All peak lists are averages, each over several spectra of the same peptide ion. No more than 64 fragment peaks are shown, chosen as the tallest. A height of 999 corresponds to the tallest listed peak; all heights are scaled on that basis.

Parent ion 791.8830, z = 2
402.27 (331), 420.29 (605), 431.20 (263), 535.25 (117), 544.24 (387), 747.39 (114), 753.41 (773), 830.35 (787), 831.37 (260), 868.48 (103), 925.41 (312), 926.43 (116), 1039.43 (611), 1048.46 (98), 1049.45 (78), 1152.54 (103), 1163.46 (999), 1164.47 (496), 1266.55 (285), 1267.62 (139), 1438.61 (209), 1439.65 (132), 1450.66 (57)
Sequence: [+144.1021]-GDNINGDAFDEK[+144.1021] (firm, 99%)
Modifications: an iTRAQ 4-plex tag on the N-terminus and an iTRAQ 4-plex tag on K12 | Explained intensity: 93% | From protein: Phospho-2-dehydro-3-deoxyheptonate aldolase 2, chloroplastic (DHS2, Q00218) | Organism: Arabidopsis thaliana
Peak labels:
1163.46 b10
830.35 b7
753.41 y5
1039.43 y8
420.29 y2
1164.47 b10+i
544.24 b4
402.27 y2-H2O
925.41 y7
1266.55 y10
431.20 b3
831.37 b7+i
1267.62 y10+i
535.25 y3
926.43 y7+i
1152.54 y9
868.48 y6
1048.46 b9
1049.45 b9+i

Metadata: Sample source (organism): Arabidopsis thaliana. Fragmentation type: CID. Expect fragment mass errors of up to 0.5 m/z.